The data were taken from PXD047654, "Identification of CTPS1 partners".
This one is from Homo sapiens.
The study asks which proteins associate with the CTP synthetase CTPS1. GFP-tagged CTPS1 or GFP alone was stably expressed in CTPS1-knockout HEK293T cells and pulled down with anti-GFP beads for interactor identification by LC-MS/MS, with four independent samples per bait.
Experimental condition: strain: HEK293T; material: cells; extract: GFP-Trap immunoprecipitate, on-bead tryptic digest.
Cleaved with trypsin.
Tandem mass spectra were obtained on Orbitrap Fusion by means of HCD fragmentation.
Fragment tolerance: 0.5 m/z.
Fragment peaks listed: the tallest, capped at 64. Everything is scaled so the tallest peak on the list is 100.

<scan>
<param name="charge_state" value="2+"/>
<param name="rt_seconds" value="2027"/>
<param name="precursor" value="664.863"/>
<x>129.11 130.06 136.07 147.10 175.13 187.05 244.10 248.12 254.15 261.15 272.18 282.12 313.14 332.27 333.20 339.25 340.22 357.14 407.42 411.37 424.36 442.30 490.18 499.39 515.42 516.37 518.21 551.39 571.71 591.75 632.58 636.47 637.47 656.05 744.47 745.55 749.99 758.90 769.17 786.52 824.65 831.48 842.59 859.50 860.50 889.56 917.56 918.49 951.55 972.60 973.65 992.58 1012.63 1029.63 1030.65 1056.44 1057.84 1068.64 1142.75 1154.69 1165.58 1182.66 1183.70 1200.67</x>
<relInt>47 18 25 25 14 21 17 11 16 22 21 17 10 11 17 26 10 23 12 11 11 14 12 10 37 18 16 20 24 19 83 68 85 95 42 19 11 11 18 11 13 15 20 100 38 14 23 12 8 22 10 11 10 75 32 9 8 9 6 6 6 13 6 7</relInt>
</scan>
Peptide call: EGLGLDVERVNK (0.99)
Modifications: none | Organism: Homo sapiens | Observed mass: 1327.711 Da | Residues the ladder does not order: E1-G2, V7-E8, R9-V10
Fragment annotation:
- y1, 147.10
- y2, 261.15
- y4, 516.37
- y6, 744.47
- y7, 859.50
- y8, 972.60
- y9, 1029.63
- y9++, 515.42
- y10, 1142.75
- b2, 187.05
- b4, 357.14
- b10, 1068.64
- b11, 1182.66
- y1-H2O, 129.11
- y2-NH3, 244.10
- b3-H2O, 282.12
- b4-H2O, 339.25
- b9-H2O, 951.55
- b11-NH3, 1165.58
- a3, 272.18
- a5, 442.30
- a11, 1154.69
- precursor-H2O++, 656.05
- y6 isotope, 745.55
- y7 isotope, 860.50
- y8 isotope, 973.65
- y9 isotope, 1030.65
- b11 isotope, 1183.70